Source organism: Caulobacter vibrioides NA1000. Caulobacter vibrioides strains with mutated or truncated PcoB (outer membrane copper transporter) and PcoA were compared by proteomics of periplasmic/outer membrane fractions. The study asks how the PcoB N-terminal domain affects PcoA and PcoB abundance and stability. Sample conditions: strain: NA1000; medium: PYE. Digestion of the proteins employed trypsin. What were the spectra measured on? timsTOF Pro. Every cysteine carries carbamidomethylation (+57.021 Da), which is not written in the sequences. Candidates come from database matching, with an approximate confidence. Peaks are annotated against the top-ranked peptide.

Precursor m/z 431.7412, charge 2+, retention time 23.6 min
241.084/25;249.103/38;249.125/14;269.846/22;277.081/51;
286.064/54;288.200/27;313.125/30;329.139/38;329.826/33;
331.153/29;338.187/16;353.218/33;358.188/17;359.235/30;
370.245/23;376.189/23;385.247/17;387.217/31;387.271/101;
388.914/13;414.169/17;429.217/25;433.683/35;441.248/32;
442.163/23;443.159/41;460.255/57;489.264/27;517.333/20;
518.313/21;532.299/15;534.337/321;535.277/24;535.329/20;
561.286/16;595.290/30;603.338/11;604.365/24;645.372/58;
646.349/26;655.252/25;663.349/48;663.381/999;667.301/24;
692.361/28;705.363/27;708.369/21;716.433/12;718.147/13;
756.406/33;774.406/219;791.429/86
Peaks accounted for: [(288.200, "y2+"), (387.271, "y3+"), (534.337, "y4+"), (663.381, "y5+"), (791.429, "y6+"), (329.139, "b3+"), (370.245, "y3-NH3+"), (645.372, "y5-H2O+"), (646.349, "y5-NH3+"), (774.406, "y6-NH3+"), (387.217, "y6-H2O++"), (489.264, "int EFVI")]
Plausible peptides:
1. AQEFVIR (very strong)
Calculated monoisotopic mass: 861.4709 Da
Mass error: -3.5 ppm
Matched intensity: 64%
Bonds covered: 5 of 6
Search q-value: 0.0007
From protein: RND family efflux transporter, MFP subunit (CCNA_00979, A0A0H3C6V7)
Organism: Caulobacter vibrioides
Residues the ladder does not order: I6-R7